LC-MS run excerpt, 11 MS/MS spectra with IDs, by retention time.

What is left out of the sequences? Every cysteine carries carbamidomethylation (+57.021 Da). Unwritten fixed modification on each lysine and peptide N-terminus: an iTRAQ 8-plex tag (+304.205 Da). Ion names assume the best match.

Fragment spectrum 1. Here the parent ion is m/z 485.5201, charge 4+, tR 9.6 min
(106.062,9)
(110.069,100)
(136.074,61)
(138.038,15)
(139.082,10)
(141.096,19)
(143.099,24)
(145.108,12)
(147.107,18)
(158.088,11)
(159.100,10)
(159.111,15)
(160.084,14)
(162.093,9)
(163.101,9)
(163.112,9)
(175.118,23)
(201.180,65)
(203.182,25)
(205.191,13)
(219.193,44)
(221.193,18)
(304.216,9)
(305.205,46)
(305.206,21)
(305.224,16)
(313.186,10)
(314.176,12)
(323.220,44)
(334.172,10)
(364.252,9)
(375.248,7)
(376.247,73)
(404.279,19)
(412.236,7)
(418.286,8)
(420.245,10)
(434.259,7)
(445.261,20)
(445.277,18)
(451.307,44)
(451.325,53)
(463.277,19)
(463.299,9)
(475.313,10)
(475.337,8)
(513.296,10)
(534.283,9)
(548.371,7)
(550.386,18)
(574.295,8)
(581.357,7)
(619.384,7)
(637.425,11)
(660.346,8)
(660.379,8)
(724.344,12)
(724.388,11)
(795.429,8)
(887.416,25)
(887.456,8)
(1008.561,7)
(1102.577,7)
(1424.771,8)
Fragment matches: 136.074 is imm(Y), 334.172 is int. GYI, 376.247 is b1, 445.277 is b2-H2O, 451.325 is y1, 463.277 is b2, 550.386 is y2, 637.425 is y3, 887.416 is b6
Peptide: ASM[+15.9949]GGYISSQSVK
Conf.: very strong
Mass error: +8.8 ppm | Bonds covered: 6 of 12 | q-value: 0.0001

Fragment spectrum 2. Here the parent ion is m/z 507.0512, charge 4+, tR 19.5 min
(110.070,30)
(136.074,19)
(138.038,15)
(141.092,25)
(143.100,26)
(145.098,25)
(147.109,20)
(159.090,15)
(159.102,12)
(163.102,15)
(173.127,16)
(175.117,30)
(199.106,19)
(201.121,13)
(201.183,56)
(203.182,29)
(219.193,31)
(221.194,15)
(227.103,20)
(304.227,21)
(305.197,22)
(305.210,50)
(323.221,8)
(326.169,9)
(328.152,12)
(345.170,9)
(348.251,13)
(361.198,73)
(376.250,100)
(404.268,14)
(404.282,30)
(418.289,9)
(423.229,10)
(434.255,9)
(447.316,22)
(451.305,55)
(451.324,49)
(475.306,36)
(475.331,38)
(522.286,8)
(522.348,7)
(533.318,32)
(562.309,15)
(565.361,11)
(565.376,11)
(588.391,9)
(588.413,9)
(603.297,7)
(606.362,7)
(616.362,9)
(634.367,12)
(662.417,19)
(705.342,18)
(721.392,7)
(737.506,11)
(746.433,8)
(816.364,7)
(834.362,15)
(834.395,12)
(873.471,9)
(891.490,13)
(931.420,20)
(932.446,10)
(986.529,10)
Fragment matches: 404.282 is b1, 451.324 is y1, 533.318 is b2, 565.361 is y2, 616.362 is b3-H2O, 634.367 is b3, 662.417 is y3, 721.392 is b4
Peptide: VETSTSLVLEPNK
Conf.: strong
Mass error: +7.0 ppm | Bonds covered: 7 of 12 | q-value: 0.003

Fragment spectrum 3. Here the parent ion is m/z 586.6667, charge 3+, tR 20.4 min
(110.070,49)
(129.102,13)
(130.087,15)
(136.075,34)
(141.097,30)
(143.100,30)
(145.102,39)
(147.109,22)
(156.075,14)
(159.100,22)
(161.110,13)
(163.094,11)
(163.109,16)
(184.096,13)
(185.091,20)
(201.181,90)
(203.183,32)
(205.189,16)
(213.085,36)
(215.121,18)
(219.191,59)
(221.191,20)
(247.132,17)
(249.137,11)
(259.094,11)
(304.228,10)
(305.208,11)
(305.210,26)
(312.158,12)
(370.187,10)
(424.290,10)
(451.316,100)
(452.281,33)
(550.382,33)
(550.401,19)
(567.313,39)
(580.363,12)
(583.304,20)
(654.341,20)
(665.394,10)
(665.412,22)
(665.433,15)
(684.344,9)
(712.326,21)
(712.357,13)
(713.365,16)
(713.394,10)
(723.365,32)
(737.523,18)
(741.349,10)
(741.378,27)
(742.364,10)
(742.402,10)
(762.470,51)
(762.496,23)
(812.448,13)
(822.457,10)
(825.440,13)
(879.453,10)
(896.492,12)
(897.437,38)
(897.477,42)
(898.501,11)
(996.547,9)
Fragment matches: 312.158 is int. VPD, 424.290 is a1, 451.316 is y1, 452.281 is b1, 550.382 is y2, 567.313 is b2, 654.341 is b3, 665.412 is y3, 723.365 is b4-H2O, 741.378 is b4, 762.470 is y4, 879.453 is b6-H2O, 897.477 is b6, 996.547 is b7
Peptide: FDSSVGVPDVK
Conf.: very strong
Mass error: -2.2 ppm | Bonds covered: 9 of 10 | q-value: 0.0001

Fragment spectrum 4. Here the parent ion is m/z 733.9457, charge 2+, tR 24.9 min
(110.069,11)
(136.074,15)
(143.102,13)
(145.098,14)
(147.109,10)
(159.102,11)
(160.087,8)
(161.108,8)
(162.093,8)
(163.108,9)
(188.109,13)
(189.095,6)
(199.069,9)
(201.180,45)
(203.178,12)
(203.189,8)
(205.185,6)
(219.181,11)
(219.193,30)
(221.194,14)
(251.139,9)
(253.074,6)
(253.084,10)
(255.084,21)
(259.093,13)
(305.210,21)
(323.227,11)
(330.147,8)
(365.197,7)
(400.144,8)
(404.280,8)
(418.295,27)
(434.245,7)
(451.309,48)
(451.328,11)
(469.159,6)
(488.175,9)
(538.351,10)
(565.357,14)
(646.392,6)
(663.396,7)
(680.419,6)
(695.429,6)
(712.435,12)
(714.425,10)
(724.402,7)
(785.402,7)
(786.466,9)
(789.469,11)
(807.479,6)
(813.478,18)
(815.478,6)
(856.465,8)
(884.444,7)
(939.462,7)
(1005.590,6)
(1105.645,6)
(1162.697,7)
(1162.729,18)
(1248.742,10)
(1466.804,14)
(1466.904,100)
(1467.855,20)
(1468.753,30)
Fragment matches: 305.210 is intact tag, 418.295 is b1, 451.309 is y1, 565.357 is y2, 789.469 is b4, 807.479 is y4
Peptide: LLEEINK
Conf.: strong
Mass error: -13.4 ppm | Bonds covered: 5 of 6 | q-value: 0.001

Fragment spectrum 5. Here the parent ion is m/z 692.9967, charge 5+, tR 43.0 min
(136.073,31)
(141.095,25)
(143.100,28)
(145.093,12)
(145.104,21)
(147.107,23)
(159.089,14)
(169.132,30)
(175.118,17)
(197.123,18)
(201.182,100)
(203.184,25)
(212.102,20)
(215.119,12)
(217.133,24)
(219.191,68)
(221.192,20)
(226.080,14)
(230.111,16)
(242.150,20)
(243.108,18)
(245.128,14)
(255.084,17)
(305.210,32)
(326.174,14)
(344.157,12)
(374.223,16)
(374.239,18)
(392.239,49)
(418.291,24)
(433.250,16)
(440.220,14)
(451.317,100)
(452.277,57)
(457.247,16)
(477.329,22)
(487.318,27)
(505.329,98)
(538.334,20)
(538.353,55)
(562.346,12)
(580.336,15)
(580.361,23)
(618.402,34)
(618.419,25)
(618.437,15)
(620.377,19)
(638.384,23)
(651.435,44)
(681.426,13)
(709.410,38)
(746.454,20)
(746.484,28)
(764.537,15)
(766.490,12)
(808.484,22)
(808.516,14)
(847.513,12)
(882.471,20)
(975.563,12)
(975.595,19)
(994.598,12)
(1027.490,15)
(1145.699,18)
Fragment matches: 305.210 is intact tag, 326.174 is int. PVE, 344.157 is int. NQT, 392.239 is b1, 451.317 is y1, 477.329 is a2, 487.318 is b2-H2O, 505.329 is b2, 538.353 is y2, 618.419 is b3, 651.435 is y3, 746.484 is b4, 847.513 is b5, 975.563 is b6, 1145.699 is b8
Peptide: SIIQTQLGIPVENQTLSTNQNLLLSK
Conf.: strong
Mass error: -8.4 ppm | Bonds covered: 10 of 25 | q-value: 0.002

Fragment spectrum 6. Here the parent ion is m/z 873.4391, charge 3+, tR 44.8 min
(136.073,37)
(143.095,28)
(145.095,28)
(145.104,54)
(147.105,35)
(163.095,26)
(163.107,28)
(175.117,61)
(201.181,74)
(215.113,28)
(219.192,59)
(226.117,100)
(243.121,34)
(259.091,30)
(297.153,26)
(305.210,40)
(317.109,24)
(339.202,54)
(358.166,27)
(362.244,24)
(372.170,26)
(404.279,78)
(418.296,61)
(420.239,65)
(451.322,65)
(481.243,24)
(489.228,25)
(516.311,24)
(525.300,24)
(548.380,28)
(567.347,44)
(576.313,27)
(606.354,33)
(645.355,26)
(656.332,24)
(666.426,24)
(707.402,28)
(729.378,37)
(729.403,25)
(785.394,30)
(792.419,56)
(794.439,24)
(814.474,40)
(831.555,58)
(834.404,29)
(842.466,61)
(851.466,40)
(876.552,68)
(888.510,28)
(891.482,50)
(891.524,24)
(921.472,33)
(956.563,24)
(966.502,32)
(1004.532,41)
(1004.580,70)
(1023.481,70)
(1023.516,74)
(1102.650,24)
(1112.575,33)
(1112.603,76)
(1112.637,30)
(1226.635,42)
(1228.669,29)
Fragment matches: 175.117 is y1, 305.210 is intact tag, 404.279 is b1, 516.311 is y4, 645.355 is y5, 1112.603 is y9, 1226.635 is y10
Peptide: VSDTSGNGLASVNPQLEELLDR
Conf.: strong
Mass error: -20.9 ppm | Bonds covered: 6 of 21 | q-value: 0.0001 | Protein match: CCHC-type domain-containing protein (Ahy_B04g070039, A0A444ZEA5) | Protein positions: 778-799

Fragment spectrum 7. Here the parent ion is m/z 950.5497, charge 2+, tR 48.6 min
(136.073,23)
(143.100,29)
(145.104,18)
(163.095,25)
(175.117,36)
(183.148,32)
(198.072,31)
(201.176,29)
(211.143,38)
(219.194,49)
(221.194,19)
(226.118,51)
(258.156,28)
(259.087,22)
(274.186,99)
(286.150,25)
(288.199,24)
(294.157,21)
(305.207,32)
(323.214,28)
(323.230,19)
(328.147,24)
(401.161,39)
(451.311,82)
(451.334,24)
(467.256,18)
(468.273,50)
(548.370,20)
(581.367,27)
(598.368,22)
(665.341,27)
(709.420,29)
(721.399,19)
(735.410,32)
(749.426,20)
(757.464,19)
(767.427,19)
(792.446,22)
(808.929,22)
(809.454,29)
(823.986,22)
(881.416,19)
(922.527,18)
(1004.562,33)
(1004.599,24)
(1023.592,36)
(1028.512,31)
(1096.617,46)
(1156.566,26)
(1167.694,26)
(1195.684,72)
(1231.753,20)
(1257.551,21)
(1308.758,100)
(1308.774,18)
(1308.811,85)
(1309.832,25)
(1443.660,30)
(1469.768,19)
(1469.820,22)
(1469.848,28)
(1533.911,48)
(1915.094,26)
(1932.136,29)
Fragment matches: 136.073 is imm(Y), 451.311 is y1, 468.273 is b1, 581.367 is b2, 709.420 is b3, 1231.753 is b8-H2O
Peptide: YIQQLLSVAEK
Conf.: strong
Mass error: -23.3 ppm | Bonds covered: 4 of 10 | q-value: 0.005

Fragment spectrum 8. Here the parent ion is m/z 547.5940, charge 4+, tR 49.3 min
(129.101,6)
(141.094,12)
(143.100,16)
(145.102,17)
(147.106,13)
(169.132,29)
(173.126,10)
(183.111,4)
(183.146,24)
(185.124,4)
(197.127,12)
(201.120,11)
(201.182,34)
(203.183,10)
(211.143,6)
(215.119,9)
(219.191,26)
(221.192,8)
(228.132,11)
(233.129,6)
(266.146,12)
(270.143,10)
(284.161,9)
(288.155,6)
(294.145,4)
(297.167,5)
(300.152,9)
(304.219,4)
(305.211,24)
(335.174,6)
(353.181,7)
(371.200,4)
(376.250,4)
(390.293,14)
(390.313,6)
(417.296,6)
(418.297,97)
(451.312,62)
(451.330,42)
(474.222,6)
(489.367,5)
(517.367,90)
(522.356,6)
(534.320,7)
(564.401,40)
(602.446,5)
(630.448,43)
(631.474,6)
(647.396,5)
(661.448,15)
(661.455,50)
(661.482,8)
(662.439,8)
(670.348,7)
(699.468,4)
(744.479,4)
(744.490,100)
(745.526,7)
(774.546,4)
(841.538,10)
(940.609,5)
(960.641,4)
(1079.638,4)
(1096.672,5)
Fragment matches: 169.132 is int. PV-CO, 197.127 is int. PV, 211.143 is int. LP, 228.132 is int. LN, 270.143 is int. SSL-H2O, 284.161 is int. PVS, 288.155 is int. SSL, 300.152 is int. LAD, 305.211 is intact tag, 418.297 is b1, 451.312 is y1, 489.367 is a2, 517.367 is b2, 564.401 is y2, 602.446 is a3, 630.448 is b3, 661.455 is y3, 744.490 is b4, 774.546 is y4, 841.538 is b5, 940.609 is b6, 1096.672 is b8-H2O
Peptide: IVLNPVSSLADLPLK
Conf.: very strong
Mass error: -1.4 ppm | Bonds covered: 10 of 14 | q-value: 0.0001

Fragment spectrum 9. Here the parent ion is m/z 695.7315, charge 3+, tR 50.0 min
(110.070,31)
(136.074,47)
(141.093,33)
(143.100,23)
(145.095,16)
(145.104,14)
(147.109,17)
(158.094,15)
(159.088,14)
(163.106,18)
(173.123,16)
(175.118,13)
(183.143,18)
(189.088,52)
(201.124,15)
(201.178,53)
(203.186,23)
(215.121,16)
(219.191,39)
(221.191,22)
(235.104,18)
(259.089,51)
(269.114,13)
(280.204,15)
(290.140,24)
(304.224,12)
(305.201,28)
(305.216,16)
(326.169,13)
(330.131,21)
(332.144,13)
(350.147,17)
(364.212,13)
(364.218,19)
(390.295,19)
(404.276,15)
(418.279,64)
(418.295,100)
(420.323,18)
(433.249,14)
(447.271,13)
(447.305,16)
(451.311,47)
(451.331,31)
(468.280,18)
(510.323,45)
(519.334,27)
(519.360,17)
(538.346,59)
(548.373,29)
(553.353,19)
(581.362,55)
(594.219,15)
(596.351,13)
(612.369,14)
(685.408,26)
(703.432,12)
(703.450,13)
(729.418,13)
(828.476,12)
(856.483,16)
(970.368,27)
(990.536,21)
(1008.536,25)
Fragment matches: 390.295 is a1, 418.279 is y5^2, 418.295 is b1, 451.311 is y1, 519.334 is b2, 538.346 is y2, 685.408 is b4-H2O, 703.432 is b4, 990.536 is b7-H2O, 1008.536 is b7
Peptide: ITPSMSSLEALLSK
Conf.: very strong
Mass error: -13.7 ppm | Bonds covered: 7 of 13 | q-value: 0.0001 | Protein match: Transcription factor MYC/MYB N-terminal domain-containing protein (Ahy_A05g025340, A0A445D8H2) | Protein positions: 279-292

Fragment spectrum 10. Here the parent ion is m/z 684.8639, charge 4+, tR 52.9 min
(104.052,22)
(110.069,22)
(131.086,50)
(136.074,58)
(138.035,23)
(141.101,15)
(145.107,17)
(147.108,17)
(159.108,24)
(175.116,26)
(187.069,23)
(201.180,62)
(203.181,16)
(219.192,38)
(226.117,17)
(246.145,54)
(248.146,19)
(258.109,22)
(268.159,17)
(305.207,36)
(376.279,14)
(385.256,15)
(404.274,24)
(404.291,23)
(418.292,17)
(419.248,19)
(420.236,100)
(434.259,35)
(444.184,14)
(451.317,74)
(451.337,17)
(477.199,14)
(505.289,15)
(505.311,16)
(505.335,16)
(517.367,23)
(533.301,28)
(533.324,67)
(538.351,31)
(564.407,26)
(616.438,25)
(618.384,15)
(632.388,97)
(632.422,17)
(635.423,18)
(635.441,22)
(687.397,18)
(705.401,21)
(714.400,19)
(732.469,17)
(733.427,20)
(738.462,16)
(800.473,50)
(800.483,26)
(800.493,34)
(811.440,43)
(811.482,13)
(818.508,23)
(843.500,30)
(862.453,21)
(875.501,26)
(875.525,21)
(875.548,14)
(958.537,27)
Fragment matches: 136.074 is imm(Y), 434.259 is b1, 451.317 is y1, 505.289 is b2, 538.351 is y2, 618.384 is b3, 687.397 is b4-H2O, 705.401 is b4, 800.483 is b5-H2O, 818.508 is b5, 875.525 is b6, 958.537 is y6
Peptide: EALSLGLVNYFVPAGEAYSK
Conf.: strong
Mass error: -26.7 ppm | Bonds covered: 9 of 19 | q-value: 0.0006 | Protein match: Methylglutaconyl-CoA hydratase (Ahy_B01g054573, A0A445AU26) | Protein positions: 220-239

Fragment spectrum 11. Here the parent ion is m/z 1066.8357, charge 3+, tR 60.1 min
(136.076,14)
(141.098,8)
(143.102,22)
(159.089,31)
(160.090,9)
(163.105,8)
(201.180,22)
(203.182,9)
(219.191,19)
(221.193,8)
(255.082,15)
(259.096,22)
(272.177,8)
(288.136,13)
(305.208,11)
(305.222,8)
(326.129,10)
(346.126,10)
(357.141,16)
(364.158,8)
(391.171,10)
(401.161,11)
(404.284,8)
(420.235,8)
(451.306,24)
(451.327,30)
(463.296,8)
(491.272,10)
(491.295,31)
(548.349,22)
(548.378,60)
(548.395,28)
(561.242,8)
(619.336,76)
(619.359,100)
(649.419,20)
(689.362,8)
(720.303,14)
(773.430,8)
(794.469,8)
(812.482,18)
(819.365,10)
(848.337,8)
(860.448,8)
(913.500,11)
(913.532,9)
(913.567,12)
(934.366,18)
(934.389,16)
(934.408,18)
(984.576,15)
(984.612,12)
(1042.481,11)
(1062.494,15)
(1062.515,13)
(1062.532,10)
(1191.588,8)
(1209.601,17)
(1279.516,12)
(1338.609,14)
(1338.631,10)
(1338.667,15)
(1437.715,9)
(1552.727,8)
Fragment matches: 136.076 is imm(Y), 159.089 is imm(W), 357.141 is int. PGSD, 463.296 is a1, 491.295 is b1, 548.378 is y2, 619.359 is b2, 649.419 is y3, 773.430 is b4, 794.469 is y4-H2O, 812.482 is y4, 860.448 is b5, 913.532 is y5, 984.576 is y6, 1062.515 is b7, 1191.588 is b8-H2O, 1209.601 is b8, 1338.631 is b9, 1437.715 is b10, 1552.727 is b11
Peptide: WQPGSDSFEVDMMTWLATYTPK
Conf.: very strong
Mass error: -25.3 ppm | Bonds covered: 14 of 21 | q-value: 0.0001

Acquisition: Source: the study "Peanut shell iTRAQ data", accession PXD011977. Source species: Arachis hypogaea. Sample details: run type: fraction series; material: shell; extract: high-pH reversed-phase peptide fraction; itraq channels: mixed treatment conditions. Digestion of the proteins employed trypsin. The spectra were recorded on TripleTOF 5600.